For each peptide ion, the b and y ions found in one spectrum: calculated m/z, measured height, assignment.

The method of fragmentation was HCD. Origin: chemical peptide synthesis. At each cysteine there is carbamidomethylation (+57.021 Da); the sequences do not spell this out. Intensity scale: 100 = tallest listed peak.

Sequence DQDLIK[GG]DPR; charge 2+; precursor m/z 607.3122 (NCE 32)
970.532, 14 y7
942.453, 2 b7
855.505, 7 y6
827.426, 1 b6
742.421, 14 y5
629.337, 14 y4
585.288, 3 b5
472.204, 12 b4
387.199, 2 y3
359.120, 29 b3
272.172, 100 y2
244.093, 12 b2
175.119, 4 y1

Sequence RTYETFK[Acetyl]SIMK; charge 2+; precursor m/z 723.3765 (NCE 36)
1299.640, 17 b10
1289.645, 4 y10
1188.597, 2 y9
1168.600, 39 b9
1055.516, 100 b8
1025.534, 9 y8
968.484, 44 b7
896.491, 2 y7
798.378, 72 b6
795.443, 2 y6
651.310, 28 b5
648.375, 4 y5
550.262, 22 b4
528.261, 15 b8++
484.745, 13 b7++
478.269, 17 y4
421.219, 5 b3
391.237, 10 y3
278.153, 85 y2
147.113, 65 y1

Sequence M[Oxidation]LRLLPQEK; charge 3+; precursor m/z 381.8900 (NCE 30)
643.396, 11 b5
614.351, 3 y5
530.312, 54 b4
501.267, 100 y4
498.814, 9 y8++
442.272, 4 y7++
417.228, 34 b3
404.214, 9 y3
276.155, 17 y2
265.660, 5 b4++
251.137, 28 y4++
209.118, 7 b3++
147.113, 16 y1

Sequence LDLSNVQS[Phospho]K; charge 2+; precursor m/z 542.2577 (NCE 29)
970.424, 54 y8
855.397, 73 y7
742.313, 91 y6
655.281, 32 y5
642.346, 3 b6
541.238, 15 y4
442.170, 7 y3
429.234, 5 b4
428.202, 12 y7++
342.202, 16 b3
314.111, 14 y2
229.118, 100 b2
147.113, 9 y1

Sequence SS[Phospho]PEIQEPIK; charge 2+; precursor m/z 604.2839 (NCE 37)
953.530, 30 y8
856.477, 100 y7
727.435, 68 y6
614.351, 32 y5
486.292, 19 y4
477.269, 63 y8++
357.250, 94 y3
260.197, 10 y2
147.113, 49 y1

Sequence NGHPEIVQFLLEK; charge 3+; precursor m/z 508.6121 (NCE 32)
1215.698, 2 y10
1022.505, 3 b9
989.603, 1 y8
876.519, 8 y7
875.437, 12 b8
777.451, 42 y6
747.378, 29 b7
648.310, 100 b6
608.353, 2 y10++
535.226, 45 b5
511.756, 1 b9++
502.324, 24 y4
438.222, 1 b8++
406.183, 1 b4
389.239, 30 y3
374.193, 2 b7++
325.200, 1 y5++
324.659, 2 b6++
309.131, 35 b3
276.155, 15 y2
268.117, 3 b5++
251.665, 1 y4++
147.113, 11 y1

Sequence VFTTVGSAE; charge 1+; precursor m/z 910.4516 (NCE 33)
548.308, 5 b5
462.219, 23 y5
449.239, 20 b4
363.151, 16 y4
348.192, 31 b3
306.130, 7 y3
247.144, 100 b2
219.098, 20 y2
148.060, 11 y1